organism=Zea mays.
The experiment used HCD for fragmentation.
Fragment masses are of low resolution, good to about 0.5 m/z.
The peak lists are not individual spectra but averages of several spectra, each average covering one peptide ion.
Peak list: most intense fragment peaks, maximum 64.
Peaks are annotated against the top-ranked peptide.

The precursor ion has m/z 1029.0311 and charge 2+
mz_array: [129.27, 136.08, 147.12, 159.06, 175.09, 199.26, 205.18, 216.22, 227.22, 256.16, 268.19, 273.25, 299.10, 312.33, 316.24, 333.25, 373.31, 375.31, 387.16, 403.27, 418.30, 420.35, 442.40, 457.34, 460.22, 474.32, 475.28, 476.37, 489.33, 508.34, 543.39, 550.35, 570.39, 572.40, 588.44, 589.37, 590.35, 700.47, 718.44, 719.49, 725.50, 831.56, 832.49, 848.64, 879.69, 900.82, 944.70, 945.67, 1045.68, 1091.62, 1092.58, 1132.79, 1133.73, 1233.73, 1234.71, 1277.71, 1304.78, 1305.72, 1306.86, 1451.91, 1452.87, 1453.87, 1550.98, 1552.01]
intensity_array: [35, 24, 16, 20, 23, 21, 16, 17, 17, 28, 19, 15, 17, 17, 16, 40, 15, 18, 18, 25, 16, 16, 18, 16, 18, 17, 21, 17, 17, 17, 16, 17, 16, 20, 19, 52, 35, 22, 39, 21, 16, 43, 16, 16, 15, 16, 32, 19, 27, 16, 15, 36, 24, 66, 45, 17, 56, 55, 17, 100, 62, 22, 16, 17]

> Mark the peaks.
{"147.12": "y1 +K", "418.30": "y4 +GTL", "475.28": "y5 +G", "589.37": "y6 +N", "718.44": "y7 +E", "831.56": "y8 +L", "944.70": "y9 +L", "1045.68": "y10 +T", "1132.79": "y11 +S", "1233.73": "y12 +T", "1304.78": "y13 +A", "1451.91": "y14 +F", "1550.98": "y15 +V", "205.18": "b2 +FG", "333.25": "b3 +Q", "420.35": "b4 +S", "129.27": "y1-H2O", "457.34": "y5-H2O", "572.40": "y6-NH3", "700.47": "y7-H2O", "316.24": "b3-NH3", "403.27": "b4-NH3", "489.33": "b5-H2O", "588.44": "b6-H2O", "725.50": "a7", "719.49": "y7 isotope", "832.49": "y8 isotope", "945.67": "y9 isotope", "1133.73": "y11 isotope", "1234.71": "y12 isotope", "1305.72": "y13 isotope", "1452.87": "y14 isotope", "1552.01": "y15 isotope"}

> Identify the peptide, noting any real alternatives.
FGQSSVFATSTLLENGGTLK, probability 0.99